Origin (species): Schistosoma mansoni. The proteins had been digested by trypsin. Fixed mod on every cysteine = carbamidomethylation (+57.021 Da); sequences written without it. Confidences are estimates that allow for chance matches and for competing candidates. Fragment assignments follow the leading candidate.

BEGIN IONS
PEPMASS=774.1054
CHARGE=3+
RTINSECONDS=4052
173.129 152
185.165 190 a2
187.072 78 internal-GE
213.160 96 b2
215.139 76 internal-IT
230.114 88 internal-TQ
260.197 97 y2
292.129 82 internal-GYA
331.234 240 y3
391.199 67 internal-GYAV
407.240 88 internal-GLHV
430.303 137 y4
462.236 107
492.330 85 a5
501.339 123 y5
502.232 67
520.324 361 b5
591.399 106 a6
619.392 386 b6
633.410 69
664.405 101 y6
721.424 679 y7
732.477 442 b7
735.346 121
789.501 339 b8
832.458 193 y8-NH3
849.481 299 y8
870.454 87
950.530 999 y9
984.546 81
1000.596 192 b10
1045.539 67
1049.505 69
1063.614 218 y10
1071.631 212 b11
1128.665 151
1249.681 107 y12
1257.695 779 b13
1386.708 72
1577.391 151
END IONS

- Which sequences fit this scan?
  1) VLGLHVLGPNAGEITQGYAVAIK (firm)

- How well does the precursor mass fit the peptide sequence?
  Using the theoretical m/z of 774.1056, one obtains an error of -0.3 ppm.